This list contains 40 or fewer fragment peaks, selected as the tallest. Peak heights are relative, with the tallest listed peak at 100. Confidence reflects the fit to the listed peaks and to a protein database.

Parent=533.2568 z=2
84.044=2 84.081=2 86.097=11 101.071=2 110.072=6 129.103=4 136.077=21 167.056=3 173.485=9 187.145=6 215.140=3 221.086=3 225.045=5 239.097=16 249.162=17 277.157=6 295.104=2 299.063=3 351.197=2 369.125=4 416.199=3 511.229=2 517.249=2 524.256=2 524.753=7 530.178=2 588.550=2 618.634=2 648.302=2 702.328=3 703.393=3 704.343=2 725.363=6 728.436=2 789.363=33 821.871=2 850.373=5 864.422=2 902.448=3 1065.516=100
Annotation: 416.199 [y3]; 517.249 [y4]; 702.328 [y6]; 789.363 [y7]; 902.448 [y8]; 277.157 [b2]; 215.140 [y2-CH4SO]; 725.363 [y7-CH4SO]; 249.162 [a2]; 524.256 [precursor-H2O^2]; 1065.516 [precursor]; 86.097 [imm(L/I)]; 110.072 [imm(H)]; 136.077 [imm(Y)]
Top hit: YISNATHM[Oxidation]L [high]
Mods: oxidation on M8 | Monoisotopic mass: 1064.4961 Da | Precursor error: +2.8 ppm | Intensity explained: 69% | Bond coverage: 5 of 8 | Protein: Triple functional domain protein (TRIO, O75962) | Observed mass: 1064.499 Da

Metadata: Species sampled: Homo sapiens. The sample: run type: fraction series; strain: SK-N-MC expressing HLA-A*02:01; material: cells; health: Ewing sarcoma; treatment: untreated; extract: HLA class I peptides (bb7.2 immunoprecipitation); fraction: 9. Take into account that no protease digestion was applied to these peptides. Spectra from Orbitrap Fusion.